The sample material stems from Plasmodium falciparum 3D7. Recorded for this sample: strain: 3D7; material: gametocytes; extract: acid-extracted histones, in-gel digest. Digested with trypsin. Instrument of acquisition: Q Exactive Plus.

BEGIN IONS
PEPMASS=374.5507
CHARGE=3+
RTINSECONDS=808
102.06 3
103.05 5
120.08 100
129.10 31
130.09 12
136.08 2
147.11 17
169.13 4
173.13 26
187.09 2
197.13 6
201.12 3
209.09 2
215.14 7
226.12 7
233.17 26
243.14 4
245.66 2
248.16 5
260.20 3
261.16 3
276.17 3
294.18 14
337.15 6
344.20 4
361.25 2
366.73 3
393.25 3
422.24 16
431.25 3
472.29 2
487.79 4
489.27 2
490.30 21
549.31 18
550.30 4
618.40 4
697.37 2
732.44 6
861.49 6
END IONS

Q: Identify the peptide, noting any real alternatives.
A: FIENKPVFK
Estimated probability: 99%
Runners-up: none in contention

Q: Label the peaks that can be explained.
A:
m/z 147.11: y1
m/z 294.18: y2
m/z 393.25: y3
m/z 197.13: y3^2
m/z 490.30: y4
m/z 245.66: y4^2
m/z 618.40: y5
m/z 732.44: y6
m/z 366.73: y6^2
m/z 861.49: y7
m/z 431.25: y7^2
m/z 487.79: y8^2
m/z 261.16: b2
m/z 129.10: y1-H2O
m/z 130.09: y1-NH3
m/z 276.17: y2-H2O
m/z 472.29: y4-H2O
m/z 422.24: y7-H2O^2
m/z 233.17: a2
m/z 215.14: IE-CO internal
m/z 243.14: IE internal
m/z 344.20: PVF internal
m/z 102.06: imm(E)
m/z 120.08: imm(F)

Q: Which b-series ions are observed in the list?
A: b2.